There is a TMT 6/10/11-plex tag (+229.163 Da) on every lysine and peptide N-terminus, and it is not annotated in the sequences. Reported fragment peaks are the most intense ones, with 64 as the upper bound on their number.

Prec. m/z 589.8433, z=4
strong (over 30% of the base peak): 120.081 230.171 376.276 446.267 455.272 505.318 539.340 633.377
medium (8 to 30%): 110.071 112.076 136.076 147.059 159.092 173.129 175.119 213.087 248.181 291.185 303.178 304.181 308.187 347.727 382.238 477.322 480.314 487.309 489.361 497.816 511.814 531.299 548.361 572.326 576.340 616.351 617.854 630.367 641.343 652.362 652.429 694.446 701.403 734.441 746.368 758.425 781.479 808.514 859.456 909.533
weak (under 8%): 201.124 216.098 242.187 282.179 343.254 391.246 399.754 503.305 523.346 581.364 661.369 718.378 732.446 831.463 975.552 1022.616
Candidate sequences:
  LHTLSQIETSIATVQEK (firm)
Chemical formula: C98[13C]8H180N24[15N]2O33
Bonds covered: 12 of 16
Protein match: Serine/threonine-protein kinase SMG1 (SMG1, Q96Q15)
Organism: Homo sapiens
Neutral mass: 2355.344 Da
Order not fixed by the main ion series: T9-T13
Peaks accounted for:
376.276: y1
505.318: y2
633.377: y3
732.446: y4
343.254: b1
480.314: b2
581.364: b3
291.185: b3²⁺
694.446: b4
347.727: b4²⁺
781.479: b5
391.246: b5²⁺
909.533: b6
455.272: b6²⁺
1022.616: b7
511.814: b7²⁺
576.340: b8²⁺
487.309: y2-H2O
616.351: y3-NH3
308.187: y3-H2O²⁺
282.179: b3-H2O²⁺
382.238: b5-H2O²⁺
446.267: b6-H2O²⁺
503.305: b7-NH3²⁺
617.854: b9-H2O²⁺
661.369: b10-H2O²⁺
173.129: int LS-CO
201.124: int LS
216.098: int SQ
110.071: imm(H)
230.171: intact tag

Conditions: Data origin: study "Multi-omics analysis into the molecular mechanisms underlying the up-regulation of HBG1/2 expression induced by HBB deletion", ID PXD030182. Taxonomy: Homo sapiens. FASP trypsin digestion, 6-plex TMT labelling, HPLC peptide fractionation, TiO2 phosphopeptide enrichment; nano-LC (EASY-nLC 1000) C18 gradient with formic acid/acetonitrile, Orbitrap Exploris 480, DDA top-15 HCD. Conditions of this sample: strain: HUDEP2; material: cells; mixed conditions: wild type and HBB knockout. The proteins were cleaved with trypsin. How were the ions fragmented? By HCD.